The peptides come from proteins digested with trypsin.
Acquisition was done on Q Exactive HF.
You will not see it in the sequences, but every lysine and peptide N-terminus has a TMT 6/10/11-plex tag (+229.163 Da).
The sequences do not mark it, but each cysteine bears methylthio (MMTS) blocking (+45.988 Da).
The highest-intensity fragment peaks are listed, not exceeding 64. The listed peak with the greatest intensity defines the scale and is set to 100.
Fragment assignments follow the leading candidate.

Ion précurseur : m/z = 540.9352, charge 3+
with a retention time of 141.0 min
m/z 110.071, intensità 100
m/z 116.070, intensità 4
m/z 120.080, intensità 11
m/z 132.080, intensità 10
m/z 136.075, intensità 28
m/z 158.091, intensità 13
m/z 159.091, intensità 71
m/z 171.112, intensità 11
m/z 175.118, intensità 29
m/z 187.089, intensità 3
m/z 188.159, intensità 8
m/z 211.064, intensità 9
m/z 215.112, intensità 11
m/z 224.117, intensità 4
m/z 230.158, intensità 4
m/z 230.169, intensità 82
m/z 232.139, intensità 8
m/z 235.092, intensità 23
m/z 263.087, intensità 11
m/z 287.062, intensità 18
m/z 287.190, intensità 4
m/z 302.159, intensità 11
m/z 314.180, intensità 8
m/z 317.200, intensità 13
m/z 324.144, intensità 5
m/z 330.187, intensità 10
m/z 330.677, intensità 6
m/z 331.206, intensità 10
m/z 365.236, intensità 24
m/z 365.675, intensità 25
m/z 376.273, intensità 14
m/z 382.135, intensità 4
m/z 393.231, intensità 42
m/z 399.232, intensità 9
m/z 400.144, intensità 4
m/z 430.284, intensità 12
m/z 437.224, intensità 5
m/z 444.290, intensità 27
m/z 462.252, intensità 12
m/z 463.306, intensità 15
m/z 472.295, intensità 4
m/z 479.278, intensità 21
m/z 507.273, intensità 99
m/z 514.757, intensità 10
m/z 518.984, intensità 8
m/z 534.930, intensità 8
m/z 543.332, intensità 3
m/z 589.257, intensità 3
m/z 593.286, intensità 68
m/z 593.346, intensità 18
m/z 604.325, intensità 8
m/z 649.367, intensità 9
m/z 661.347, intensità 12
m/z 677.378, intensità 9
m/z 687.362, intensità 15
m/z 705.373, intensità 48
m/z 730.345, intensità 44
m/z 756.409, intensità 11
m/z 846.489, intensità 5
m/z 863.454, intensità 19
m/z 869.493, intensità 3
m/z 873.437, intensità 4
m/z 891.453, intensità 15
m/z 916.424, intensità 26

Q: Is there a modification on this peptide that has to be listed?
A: None.

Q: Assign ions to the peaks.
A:
* 175.118 = y1
* 232.139 = y2
* 331.206 = y3
* 444.290 = y4
* 593.286 = y5
* 730.345 = y6
* 365.675 = y6^2+
* 916.424 = y7
* 393.231 = b1
* 507.273 = b2
* 604.325 = b3
* 705.373 = b4
* 891.453 = b5
* 514.757 = b6^2+
* 589.257 = b7^2+
* 158.091 = y1-17
* 215.112 = y2-17
* 314.180 = y3-17
* 687.362 = b4-18
* 873.437 = b5-18
* 365.236 = a1
* 479.278 = a2
* 677.378 = a4
* 863.454 = a5
* 534.930 = precursor-18^3+
* 235.092 = internal CI-28
* 263.087 = internal CI
* 287.062 = internal HC
* 324.144 = internal WH
* 400.144 = internal HCI
* 110.071 = H immonium
* 136.075 = Y immonium
* 159.091 = W immonium
* 230.169 = whole tag

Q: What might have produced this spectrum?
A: YNPTWHCIVGR
Probability correct: 99%
Probable co-eluting peptide: SIYYITGESK (3+, m/z 540.31): y1 376.273, b2 430.284, y2 463.306, b3 593.346, y4 649.367, b4 756.409, b5 869.493